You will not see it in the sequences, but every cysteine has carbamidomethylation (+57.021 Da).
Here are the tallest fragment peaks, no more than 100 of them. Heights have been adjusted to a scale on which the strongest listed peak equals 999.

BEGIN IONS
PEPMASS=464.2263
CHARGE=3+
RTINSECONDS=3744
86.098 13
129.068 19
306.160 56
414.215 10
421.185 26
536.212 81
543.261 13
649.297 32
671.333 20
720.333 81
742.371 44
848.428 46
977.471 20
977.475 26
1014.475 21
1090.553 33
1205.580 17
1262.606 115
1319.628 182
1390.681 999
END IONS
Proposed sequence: AGGDIEKAIDDMR 99%
PTMs: none
Share of listed intensity explained: 43%
Bonds covered: 11 of 12
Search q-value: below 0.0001
Source protein: Elongation factor Ts (tsf, Q3KHB1)
Position in protein: 30-42
Taxon: Pseudomonas fluorescens
Neutral mass: 1389.657 Da
Peak annotations: 86.098 immonium L/I, 129.068 b2+, 306.160 y2+, 421.185 y3+, 536.212 y4+, 543.261 b11++, 649.297 y5+, 671.333 b7+, 720.333 y6+, 742.371 b8+, 848.428 y7+, 977.471 y8+, 1090.553 y9+, 1205.580 y10+, 1262.606 y11+, 1319.628 y12+

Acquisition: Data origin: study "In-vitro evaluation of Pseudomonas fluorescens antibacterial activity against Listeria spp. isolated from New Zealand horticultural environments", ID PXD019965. Sample: Pseudomonas fluorescens. Sample conditions: material: cells; medium: BHI broth; time: 24 h growth; extract: whole-cell lysate, tryptic digest. Proteolytic enzyme: trypsin. Note that the instrument was TripleTOF 6600.